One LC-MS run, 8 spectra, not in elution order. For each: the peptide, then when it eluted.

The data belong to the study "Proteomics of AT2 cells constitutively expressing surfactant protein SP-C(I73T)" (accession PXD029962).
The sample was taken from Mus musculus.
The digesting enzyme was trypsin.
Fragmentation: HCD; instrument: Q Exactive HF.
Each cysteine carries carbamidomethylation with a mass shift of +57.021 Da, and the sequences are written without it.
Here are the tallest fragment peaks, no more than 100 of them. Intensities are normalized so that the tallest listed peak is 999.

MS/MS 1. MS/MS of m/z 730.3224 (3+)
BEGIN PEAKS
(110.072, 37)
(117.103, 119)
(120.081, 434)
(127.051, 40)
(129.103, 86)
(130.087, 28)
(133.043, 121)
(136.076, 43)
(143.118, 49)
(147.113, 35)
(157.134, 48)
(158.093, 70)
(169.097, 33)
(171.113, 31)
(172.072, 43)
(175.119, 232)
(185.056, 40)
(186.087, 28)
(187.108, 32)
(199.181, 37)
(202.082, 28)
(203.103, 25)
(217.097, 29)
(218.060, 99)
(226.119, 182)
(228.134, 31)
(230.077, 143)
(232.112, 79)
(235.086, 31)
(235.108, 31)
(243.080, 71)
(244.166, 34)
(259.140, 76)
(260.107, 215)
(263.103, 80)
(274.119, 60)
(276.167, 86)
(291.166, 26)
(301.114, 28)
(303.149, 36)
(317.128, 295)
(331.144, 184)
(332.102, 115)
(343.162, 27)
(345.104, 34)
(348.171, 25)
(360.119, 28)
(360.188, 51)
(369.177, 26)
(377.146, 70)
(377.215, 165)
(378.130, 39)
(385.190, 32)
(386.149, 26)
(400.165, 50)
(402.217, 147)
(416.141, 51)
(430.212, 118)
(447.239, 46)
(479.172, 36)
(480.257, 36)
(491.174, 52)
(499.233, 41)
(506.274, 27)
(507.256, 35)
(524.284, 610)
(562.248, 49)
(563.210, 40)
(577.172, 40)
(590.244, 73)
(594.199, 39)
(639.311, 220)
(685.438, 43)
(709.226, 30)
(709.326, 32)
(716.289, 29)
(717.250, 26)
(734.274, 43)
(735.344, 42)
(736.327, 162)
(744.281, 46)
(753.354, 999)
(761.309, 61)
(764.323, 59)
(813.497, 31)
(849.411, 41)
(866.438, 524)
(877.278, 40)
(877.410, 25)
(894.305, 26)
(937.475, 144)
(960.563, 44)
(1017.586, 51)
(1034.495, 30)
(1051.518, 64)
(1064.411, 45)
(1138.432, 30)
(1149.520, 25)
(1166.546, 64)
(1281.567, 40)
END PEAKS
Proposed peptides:
- VCGLCGNFDDNAINDFTTR (99%)
Fragment annotation: 175.12 (y1), 276.17 (y2), 377.22 (y3), 524.28 (y4), 639.31 (y5), 753.35 (y6), 866.44 (y7), 937.48 (y8), 1051.52 (y9), 1166.55 (y10), 1281.57 (y11), 260.11 (b2), 317.13 (b3), 430.21 (b4), 590.24 (b5), 761.31 (b7), 1138.43 (b10), 158.09 (y1-NH3), 259.14 (y2-NH3), 360.19 (y3-NH3), 506.27 (y4-H2O), 507.26 (y4-NH3), 735.34 (y6-H2O), 736.33 (y6-NH3), 849.41 (y7-NH3), 1034.50 (y9-NH3), 1149.52 (y10-NH3), 744.28 (b7-NH3), 232.11 (a2), 402.22 (a4), 562.25 (a5), 143.12 (internal GL-CO), 171.11 (internal GL), 172.07 (internal GN), 186.09 (internal NA), 202.08 (internal DN-CO), 203.10 (internal TT), 218.06 (internal CG), 228.13 (internal IN), 230.08 (internal DN), 235.11 (internal FD-CO), 263.10 (internal FD), 301.11 (internal DNA), 331.14 (internal CGL), 332.10 (internal CGN), 343.16 (internal IND), 345.10 (internal DDN), 377.15 (internal NFD), 378.13 (internal FDD), 416.14 (internal DDNA), 479.17 (internal CGNF), 491.17 (internal CGLC), 120.08 (immonium F), 133.04 (immonium C(cam))
RT (min): 102.9

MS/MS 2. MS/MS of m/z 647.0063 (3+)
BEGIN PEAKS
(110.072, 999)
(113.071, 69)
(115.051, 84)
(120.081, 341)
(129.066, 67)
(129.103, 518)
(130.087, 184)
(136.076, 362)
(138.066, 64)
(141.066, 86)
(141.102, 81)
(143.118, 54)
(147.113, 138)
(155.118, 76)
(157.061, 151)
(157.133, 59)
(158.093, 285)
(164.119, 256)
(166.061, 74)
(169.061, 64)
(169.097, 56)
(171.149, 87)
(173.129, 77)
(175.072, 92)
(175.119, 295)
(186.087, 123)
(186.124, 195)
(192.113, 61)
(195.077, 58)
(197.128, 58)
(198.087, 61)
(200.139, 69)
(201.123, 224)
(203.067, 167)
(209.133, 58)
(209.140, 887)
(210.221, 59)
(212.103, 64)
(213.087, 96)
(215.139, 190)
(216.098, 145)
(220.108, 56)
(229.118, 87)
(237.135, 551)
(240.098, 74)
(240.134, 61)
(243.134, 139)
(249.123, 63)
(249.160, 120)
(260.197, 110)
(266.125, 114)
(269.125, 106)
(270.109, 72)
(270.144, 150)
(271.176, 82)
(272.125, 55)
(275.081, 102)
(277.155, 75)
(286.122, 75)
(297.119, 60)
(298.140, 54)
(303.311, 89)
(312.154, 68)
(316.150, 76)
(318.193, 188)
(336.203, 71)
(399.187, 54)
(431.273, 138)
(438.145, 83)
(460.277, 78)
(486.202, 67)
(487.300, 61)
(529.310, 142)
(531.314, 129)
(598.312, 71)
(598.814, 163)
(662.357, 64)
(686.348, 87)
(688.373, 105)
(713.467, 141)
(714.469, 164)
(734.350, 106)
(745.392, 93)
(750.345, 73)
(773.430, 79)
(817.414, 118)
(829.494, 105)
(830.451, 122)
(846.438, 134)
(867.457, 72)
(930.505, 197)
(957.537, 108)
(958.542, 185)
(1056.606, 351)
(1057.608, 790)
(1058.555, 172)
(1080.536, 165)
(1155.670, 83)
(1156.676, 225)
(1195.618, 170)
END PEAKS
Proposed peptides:
- SDLETVVHQLEQEKQR (99%)
Fragment annotation: 175.12 (y1), 431.27 (y3), 688.37 (y5), 817.41 (y6), 930.51 (y7), 1058.56 (y8), 1195.62 (y9), 598.31 (y9^2), 203.07 (b2), 316.15 (b3), 158.09 (y1-NH3), 298.14 (b3-H2O), 175.07 (a2), 110.07 (immonium H)
RT (min): 91.0

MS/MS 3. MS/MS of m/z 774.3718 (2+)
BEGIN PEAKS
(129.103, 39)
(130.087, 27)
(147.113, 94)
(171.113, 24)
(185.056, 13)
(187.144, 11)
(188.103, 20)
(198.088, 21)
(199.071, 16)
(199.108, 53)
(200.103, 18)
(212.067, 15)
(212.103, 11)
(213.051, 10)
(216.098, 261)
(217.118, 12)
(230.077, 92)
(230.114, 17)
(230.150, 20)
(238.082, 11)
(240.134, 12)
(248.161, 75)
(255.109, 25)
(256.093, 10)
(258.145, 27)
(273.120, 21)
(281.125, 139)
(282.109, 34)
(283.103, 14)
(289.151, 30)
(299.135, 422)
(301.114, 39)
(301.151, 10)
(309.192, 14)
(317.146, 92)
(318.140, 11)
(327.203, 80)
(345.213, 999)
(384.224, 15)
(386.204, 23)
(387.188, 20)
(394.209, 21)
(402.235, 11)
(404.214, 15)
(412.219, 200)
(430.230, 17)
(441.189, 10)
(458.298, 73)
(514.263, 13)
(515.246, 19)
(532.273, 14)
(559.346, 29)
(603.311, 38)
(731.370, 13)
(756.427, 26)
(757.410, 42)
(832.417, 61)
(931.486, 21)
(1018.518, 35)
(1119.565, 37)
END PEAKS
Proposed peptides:
- DNAQTSVTQAQQEK (99%)
Fragment annotation: 147.11 (y1), 404.21 (y3), 532.27 (y4), 603.31 (y5), 731.37 (y6), 832.42 (y7), 931.49 (y8), 1018.52 (y9), 1119.57 (y10), 230.08 (b2), 301.11 (b3), 129.10 (y1-H2O), 130.09 (y1-NH3), 258.15 (y2-H2O), 386.20 (y3-H2O), 387.19 (y3-NH3), 514.26 (y4-H2O), 515.25 (y4-NH3), 212.07 (b2-H2O), 213.05 (b2-NH3), 283.10 (b3-H2O), 273.12 (a3)
RT (min): 12.1

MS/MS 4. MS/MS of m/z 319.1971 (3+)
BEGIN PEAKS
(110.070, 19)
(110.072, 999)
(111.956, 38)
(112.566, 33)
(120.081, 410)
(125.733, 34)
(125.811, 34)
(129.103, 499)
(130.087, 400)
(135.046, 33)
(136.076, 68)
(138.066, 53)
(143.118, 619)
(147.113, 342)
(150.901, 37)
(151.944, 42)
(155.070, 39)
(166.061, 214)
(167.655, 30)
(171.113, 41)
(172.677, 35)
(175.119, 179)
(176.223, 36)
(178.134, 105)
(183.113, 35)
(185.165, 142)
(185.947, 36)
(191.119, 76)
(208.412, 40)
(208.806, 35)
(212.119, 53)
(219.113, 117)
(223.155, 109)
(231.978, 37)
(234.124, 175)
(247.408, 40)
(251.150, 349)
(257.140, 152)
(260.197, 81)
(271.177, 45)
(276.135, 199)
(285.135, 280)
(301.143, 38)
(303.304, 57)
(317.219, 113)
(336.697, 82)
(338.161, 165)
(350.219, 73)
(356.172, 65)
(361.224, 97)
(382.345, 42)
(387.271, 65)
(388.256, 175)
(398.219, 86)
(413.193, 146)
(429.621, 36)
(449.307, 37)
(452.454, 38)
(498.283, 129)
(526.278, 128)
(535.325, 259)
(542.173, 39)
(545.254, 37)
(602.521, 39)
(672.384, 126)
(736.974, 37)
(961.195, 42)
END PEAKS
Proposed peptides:
- AVIHFAGLK (99%)
Fragment annotation: 147.11 (y1), 260.20 (y2), 317.22 (y3), 388.26 (y4), 535.33 (y5), 672.38 (y6), 336.70 (y6^2), 171.11 (b2), 129.10 (y1-H2O), 130.09 (y1-NH3), 143.12 (a2), 191.12 (internal FA-CO), 219.11 (internal FA), 223.16 (internal IH-CO), 251.15 (internal IH), 257.14 (internal HF-CO), 276.14 (internal FAG), 285.14 (internal HF), 350.22 (internal VIH), 356.17 (internal HFA), 398.22 (internal IHF), 413.19 (internal HFAG), 110.07 (immonium H), 120.08 (immonium F)
RT (min): 63.0

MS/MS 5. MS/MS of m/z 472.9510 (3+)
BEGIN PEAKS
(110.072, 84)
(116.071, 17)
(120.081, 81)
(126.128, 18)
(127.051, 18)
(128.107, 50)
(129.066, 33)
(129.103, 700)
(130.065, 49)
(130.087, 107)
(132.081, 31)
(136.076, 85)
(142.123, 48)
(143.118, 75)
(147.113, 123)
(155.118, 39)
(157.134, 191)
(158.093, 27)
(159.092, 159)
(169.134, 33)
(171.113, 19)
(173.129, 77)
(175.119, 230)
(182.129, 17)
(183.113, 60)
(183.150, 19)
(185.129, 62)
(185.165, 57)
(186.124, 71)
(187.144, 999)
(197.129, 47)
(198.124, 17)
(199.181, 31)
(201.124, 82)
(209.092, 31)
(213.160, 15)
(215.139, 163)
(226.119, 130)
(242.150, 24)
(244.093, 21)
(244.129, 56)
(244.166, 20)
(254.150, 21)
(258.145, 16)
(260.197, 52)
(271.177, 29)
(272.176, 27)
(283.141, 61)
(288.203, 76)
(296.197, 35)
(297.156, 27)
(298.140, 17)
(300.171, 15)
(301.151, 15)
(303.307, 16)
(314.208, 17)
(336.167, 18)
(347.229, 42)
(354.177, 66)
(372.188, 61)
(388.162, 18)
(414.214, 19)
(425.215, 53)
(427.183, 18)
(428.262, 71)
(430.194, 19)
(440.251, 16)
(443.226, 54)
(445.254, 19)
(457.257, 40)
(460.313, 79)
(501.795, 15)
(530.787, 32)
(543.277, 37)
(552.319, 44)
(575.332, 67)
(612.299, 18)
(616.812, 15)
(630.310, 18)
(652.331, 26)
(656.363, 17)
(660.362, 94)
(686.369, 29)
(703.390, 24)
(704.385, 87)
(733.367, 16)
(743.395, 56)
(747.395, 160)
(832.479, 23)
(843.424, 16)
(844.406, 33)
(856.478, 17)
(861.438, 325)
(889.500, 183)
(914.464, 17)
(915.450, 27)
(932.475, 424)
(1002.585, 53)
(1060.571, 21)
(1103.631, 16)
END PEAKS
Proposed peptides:
- TLVTLGKEDLSIK (99%)
Fragment annotation: 147.11 (y1), 260.20 (y2), 347.23 (y3), 460.31 (y4), 704.39 (y6), 832.48 (y7), 889.50 (y8), 445.25 (y8^2), 1002.59 (y9), 501.80 (y9^2), 1103.63 (y10), 552.32 (y10^2), 215.14 (b2), 314.21 (b3), 129.10 (y1-H2O), 130.09 (y1-NH3), 686.37 (y6-H2O), 197.13 (b2-H2O), 296.20 (b3-H2O), 187.14 (a2), 430.19 (internal GKED)
RT (min): 78.6

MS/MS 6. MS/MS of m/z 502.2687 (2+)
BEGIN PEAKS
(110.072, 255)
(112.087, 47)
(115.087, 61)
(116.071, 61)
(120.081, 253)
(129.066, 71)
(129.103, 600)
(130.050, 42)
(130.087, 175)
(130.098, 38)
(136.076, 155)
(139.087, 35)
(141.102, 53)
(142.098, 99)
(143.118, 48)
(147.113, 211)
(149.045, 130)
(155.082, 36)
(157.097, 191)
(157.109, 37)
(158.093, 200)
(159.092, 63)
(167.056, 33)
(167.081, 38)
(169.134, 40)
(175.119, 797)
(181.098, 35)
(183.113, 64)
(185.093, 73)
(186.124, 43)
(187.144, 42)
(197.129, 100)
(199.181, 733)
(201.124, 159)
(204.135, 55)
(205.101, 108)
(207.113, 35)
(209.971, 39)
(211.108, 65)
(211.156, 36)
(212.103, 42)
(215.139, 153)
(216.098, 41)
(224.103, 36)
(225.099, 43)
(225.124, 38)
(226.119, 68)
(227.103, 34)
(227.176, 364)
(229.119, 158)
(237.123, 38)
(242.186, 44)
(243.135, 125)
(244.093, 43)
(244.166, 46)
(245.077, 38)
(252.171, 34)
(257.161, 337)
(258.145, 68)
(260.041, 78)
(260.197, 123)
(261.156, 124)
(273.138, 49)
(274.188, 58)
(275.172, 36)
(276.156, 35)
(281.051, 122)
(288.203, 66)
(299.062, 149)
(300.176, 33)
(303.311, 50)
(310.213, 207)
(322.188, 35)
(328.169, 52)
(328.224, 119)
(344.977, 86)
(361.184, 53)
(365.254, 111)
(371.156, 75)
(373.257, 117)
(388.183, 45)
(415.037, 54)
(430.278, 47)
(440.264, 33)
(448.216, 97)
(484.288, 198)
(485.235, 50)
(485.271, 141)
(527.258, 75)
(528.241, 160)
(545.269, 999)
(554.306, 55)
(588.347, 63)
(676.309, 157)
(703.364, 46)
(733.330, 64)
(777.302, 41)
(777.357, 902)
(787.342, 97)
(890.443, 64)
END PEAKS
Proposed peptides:
- LLTMPSGER (99%)
Fragment annotation: 175.12 (y1), 361.18 (y3), 448.22 (y4), 545.27 (y5), 273.14 (y5^2), 676.31 (y6), 777.36 (y7), 890.44 (y8), 227.18 (b2), 328.22 (b3), 157.11 (y1-H2O), 158.09 (y1-NH3), 216.10 (y4-NH3^2), 527.26 (y5-H2O), 528.24 (y5-NH3), 310.21 (b3-H2O), 199.18 (a2), 157.10 (internal PS-CO), 167.08 (internal PS-H2O), 185.09 (internal PS), 187.14 (internal LT-CO), 197.13 (internal LT-H2O), 215.14 (internal LT), 371.16 (internal PSGE), 112.09 (immonium R-NH3)
RT (min): 46.8

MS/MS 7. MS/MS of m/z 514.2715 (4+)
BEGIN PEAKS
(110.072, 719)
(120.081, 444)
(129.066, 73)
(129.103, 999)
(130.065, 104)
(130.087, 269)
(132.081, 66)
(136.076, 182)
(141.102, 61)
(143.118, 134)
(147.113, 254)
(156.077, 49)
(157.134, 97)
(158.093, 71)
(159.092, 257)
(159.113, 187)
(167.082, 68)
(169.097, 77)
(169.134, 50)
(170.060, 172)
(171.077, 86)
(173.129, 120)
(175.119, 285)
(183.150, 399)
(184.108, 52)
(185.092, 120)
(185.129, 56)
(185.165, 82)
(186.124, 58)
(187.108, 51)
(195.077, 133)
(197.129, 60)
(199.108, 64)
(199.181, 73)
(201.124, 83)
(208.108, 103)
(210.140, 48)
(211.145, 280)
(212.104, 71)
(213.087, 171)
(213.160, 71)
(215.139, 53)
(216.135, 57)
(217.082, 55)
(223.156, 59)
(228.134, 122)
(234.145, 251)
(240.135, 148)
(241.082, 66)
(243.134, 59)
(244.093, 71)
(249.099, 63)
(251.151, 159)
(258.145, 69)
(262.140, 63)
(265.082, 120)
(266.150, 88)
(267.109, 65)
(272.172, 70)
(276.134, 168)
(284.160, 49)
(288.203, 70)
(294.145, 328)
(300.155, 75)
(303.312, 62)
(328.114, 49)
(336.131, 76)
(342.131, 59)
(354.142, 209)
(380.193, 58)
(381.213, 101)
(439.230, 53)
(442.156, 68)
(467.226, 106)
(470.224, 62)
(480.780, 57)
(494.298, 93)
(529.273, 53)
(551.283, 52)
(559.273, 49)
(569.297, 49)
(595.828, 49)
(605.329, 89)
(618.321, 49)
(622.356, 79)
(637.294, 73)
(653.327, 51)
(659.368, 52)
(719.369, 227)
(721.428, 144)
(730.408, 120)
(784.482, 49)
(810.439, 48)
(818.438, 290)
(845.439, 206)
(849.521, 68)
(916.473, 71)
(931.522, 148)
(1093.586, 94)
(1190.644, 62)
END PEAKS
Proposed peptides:
- NPSVSEHLPDEKVQLFSK (99%)
Fragment annotation: 147.11 (y1), 234.15 (y2), 381.21 (y3), 494.30 (y4), 622.36 (y5), 721.43 (y6), 849.52 (y7), 1093.59 (y9), 1190.64 (y10), 595.83 (y10^2), 212.10 (b2), 129.10 (y1-H2O), 130.09 (y1-NH3), 216.14 (y2-H2O), 605.33 (y5-NH3), 480.78 (y8-H2O^2), 195.08 (b2-NH3), 380.19 (b4-H2O), 467.23 (b5-H2O), 184.11 (a2), 266.15 (internal PSV-H2O), 284.16 (internal PSV), 336.13 (internal SEH-H2O), 342.13 (internal PDE), 354.14 (internal SEH), 470.22 (internal PDEK), 569.30 (internal PDEKV), 637.29 (internal PSVSEH), 110.07 (immonium H), 120.08 (immonium F)
RT (min): 71.7

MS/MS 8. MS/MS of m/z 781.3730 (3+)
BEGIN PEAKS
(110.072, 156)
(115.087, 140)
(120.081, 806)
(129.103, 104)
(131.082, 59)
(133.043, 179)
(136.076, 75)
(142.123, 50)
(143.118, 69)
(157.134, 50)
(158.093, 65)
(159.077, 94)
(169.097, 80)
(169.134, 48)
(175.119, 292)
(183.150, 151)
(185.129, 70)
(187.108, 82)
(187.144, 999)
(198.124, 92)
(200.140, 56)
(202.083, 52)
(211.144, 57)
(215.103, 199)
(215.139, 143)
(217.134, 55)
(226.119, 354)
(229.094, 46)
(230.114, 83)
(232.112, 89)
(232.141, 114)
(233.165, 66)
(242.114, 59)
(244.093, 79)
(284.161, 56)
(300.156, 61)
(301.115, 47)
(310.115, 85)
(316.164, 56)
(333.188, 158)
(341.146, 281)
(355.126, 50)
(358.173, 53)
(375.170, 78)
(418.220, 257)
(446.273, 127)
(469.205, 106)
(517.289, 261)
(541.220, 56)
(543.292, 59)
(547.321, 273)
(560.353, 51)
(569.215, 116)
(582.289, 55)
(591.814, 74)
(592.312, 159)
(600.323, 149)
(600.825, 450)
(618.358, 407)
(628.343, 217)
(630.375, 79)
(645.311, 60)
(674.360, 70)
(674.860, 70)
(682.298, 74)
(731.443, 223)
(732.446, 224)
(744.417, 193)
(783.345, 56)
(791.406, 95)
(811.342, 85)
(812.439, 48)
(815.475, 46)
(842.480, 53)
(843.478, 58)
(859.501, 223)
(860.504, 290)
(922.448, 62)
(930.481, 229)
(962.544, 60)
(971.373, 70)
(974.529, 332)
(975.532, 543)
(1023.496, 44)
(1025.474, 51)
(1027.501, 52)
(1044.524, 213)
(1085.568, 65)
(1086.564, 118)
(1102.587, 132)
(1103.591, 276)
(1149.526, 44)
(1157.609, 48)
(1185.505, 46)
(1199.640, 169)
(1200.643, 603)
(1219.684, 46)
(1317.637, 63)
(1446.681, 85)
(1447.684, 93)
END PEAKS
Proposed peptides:
- TICVGDHIECINGENIVGWR (99%)
Fragment annotation: 175.12 (y1), 418.22 (y3), 517.29 (y4), 630.38 (y5), 744.42 (y6), 930.48 (y8), 1044.52 (y9), 1157.61 (y10), 1317.64 (y11), 1446.68 (y12), 215.14 (b2), 375.17 (b3), 783.35 (b7), 1025.47 (b9), 1185.51 (b10), 158.09 (y1-NH3), 1027.50 (y9-NH3), 187.14 (a2), 301.12 (internal NGE), 310.12 (internal GDH), 110.07 (immonium H), 133.04 (immonium C(cam)), 1447.68 (y12+i)
Apparently also in the isolation window: VDFPQDQLATLTGR (2+, m/z 780.91): 215.10 (b2), 232.14 (y2), 333.19 (y3), 446.27 (y4), 547.32 (y5), 618.36 (y6), 731.44 (y7), 859.50 (y8), 974.53 (y9), 1102.59 (y10), 1199.64 (y11)
RT (min): 102.4